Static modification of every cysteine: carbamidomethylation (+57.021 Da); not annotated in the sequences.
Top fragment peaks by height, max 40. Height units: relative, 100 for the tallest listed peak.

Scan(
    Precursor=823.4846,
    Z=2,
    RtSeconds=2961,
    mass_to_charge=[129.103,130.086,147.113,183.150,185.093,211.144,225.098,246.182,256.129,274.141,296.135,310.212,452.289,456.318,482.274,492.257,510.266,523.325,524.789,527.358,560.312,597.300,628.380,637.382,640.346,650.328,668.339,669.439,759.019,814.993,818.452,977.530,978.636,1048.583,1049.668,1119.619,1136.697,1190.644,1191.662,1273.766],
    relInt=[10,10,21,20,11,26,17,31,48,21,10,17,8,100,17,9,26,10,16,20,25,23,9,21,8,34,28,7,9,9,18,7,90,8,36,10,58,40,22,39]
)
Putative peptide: TTAVHSAPVLAAAPIVK
How sure: 99%
Formula: C75H128N20O21
Monoisotopic mass: 1644.9563 Da
Share of listed intensity explained: 94%
Backbone bonds with an ion: 11 of 16
Peak assignments: 129.103 is y1-H2O, 130.086 is y1-NH3, 147.113 is y1, 183.150 is internal-PI-CO, 185.093 is b2-H2O, 211.144 is internal-PI, 225.098 is internal-HS, 246.182 is y2, 256.129 is b3-H2O, 274.141 is b3, 296.135 is internal-HSA, 310.212 is internal-PVL, 452.289 is internal-PVLAA, 456.318 is y4, 482.274 is a5, 492.257 is b5-H2O, 510.266 is b5, 523.325 is internal-PVLAAA, 524.789 is b11^2, 527.358 is y5, 560.312 is b12^2, 597.300 is b6, 628.380 is y13-H2O^2, 637.382 is y13^2, 640.346 is a7, 650.328 is b7-H2O, 668.339 is b7, 669.439 is y7, 977.530 is b10, 978.636 is y10, 1048.583 is b11, 1049.668 is y11, 1119.619 is b12, 1136.697 is y12, 1190.644 is b13, 1273.766 is y13

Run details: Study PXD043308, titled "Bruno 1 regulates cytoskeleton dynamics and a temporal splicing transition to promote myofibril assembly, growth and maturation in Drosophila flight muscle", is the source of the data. The sample under study is from Drosophila melanogaster. Dissected flight muscle (30 flies per sample) processed with iST kit (trypsin); peptides separated on 25 cm C18 nanoLC column, 100 min gradient; Q Exactive HF, data-dependent top-10 acquisition, label-free. Recorded for this sample: material: flight muscle. The protease used was trypsin. Instrument used: Q Exactive HF. Fragmentation used: HCD.